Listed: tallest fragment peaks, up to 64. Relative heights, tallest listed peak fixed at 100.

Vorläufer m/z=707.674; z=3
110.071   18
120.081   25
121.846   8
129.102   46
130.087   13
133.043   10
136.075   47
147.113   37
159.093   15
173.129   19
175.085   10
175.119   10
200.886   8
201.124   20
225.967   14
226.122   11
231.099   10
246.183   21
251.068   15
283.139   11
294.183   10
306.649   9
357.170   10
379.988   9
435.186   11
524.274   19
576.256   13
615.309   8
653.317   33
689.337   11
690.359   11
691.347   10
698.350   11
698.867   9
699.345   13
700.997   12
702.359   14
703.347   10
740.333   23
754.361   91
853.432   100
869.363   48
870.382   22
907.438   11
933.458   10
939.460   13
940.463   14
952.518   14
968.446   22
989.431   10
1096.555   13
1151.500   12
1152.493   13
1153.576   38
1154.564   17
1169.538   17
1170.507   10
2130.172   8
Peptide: YGKDFEEVGGSVVTEYDVK
Estimated confidence: secure, 99%
Modifications: none
Calculated mass: 2119.9950 Da
Bond coverage: 10 of 18
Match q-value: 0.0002
Stretches of unproven order: Y1-E6, G10-V12, Y16-D17
Peak assignments: 147.113 -> y1; 246.183 -> y2; 524.274 -> y4; 653.317 -> y5; 754.361 -> y6; 853.432 -> y7; 1096.555 -> y10; 1153.576 -> y11; 691.347 -> y13²⁺; 740.333 -> b6; 869.363 -> b7; 435.186 -> b7²⁺; 968.446 -> b8; 129.102 -> y1-H2O; 130.087 -> y1-NH3; 1151.500 -> b11-H2O; 1152.493 -> b11-NH3; 576.256 -> b11-H2O²⁺; 173.129 -> internal-VT-CO; 201.124 -> internal-VT; 231.099 -> internal-TE; 120.081 -> F immonium; 136.075 -> Y immonium

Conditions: This sample is of Scophthalmus maximus origin. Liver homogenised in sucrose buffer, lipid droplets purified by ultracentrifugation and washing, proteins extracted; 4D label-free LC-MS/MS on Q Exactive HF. Sample conditions: material: liver lipid droplets; time: 48 hours post-injection; treatment: PBS injection (control). enzyme=trypsin. Instrument: Q Exactive HF (fragmentation by HCD).